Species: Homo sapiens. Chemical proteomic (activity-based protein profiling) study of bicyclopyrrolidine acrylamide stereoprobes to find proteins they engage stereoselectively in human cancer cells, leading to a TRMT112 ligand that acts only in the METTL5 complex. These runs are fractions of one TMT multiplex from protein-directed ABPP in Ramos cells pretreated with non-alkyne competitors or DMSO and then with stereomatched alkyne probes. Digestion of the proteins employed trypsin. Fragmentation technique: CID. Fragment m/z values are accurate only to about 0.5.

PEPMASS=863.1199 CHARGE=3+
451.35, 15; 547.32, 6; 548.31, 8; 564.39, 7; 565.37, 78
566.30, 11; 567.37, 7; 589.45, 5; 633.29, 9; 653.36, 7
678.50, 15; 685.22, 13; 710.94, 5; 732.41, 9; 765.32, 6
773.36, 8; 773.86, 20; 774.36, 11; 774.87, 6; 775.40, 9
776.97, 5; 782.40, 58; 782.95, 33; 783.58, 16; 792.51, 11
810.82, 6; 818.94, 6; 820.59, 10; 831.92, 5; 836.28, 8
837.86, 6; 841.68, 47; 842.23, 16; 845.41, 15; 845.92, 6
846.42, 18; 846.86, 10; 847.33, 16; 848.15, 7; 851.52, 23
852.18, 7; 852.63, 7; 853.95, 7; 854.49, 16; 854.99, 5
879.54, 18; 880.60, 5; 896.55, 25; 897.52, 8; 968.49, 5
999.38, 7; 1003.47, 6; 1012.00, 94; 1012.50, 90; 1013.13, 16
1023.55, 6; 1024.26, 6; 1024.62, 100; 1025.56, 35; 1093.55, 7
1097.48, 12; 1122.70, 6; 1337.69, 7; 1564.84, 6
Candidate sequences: {"(+304.21)-YVTDIQPSEQNESNINK(+304.21)": "99%"}
PTMs: a TMTpro tag on the N-terminus and a TMTpro tag on K17
Monoisotopic mass: 2586.3423 Da
Backbone bonds with an ion: 9 of 16
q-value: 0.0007
Protein match: Shugoshin 2 (SGO2, Q562F6)
Location: 595-611
Measured neutral mass: 2586.338 Da
Peak labels:
451.35 y1
547.32 y2-18
548.31 y2-17
565.37 y2
566.30 y2 13C
678.50 y3
782.40 y11^2+
792.51 y4
846.42 y12^2+
879.54 y5
880.60 y5 13C
896.55 b5
897.52 b5 13C
1012.00 b15^2+
1024.62 b6
1025.56 b6 13C
1122.70 y7
1337.69 b9